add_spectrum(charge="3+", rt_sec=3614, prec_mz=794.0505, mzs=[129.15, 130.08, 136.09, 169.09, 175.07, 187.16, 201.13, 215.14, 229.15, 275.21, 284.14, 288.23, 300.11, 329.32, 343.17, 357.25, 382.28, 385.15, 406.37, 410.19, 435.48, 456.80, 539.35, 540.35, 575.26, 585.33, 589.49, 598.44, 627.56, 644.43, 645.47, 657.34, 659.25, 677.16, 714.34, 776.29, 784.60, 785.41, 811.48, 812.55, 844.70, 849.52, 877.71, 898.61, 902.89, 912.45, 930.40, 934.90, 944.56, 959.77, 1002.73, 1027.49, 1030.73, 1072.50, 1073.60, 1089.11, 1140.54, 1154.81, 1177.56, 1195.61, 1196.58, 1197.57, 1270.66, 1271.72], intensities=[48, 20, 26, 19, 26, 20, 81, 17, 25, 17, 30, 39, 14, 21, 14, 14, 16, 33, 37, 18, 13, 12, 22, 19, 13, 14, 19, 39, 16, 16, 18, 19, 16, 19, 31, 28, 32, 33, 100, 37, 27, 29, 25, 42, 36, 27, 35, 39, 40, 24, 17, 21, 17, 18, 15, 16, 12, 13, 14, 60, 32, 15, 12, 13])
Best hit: VSMLSEEPAAGLPADTPGPAANER
Estimated confidence: 90%
Lower-ranked matches: none
Modifications: none
Molecular formula: C100H162N28O37S
Calculated mass: 2379.1376 Da
Explained intensity: 40%
Bond coverage: 11 of 23
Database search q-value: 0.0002
Protein's organism: Mus musculus
Neutral mass: 2379.130 Da
Order not fixed by the main ion series: V1-S2, M3-E7, P8-A9, A10-G11, P13-A14, P19-E23
Labelled peaks:
811.48 y8+
1195.61 y12+
944.56 b9+
598.44 y12++
406.37 y8++
812.55 y8+ iso1
785.41 b16++
1196.58 y12+ iso1
714.34 y7+
776.29 b7+
912.45 y9+
175.07 y1+
329.32 y6++
1027.49 y10+
187.16 b2+
657.34 y6+
169.09 b2-H2O+
1072.50 b11+
1073.60 b11+ iso1
1177.56 y12-H2O+
300.11 b3-H2O+
456.80 y9++

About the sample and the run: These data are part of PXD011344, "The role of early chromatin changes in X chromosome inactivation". Sampled organism(s): Mus musculus. Sample details: strain: TX1072 female embryonic stem cell line or derived clone; material: embryonic stem cell nuclear extract; extract: anti-FLAG immunoprecipitation, on-bead digest. The digesting enzyme was trypsin. Mass spectrometer: Orbitrap Fusion. Fragmentation method: HCD. Fragments were measured at unit resolution, so match them within 0.5 m/z.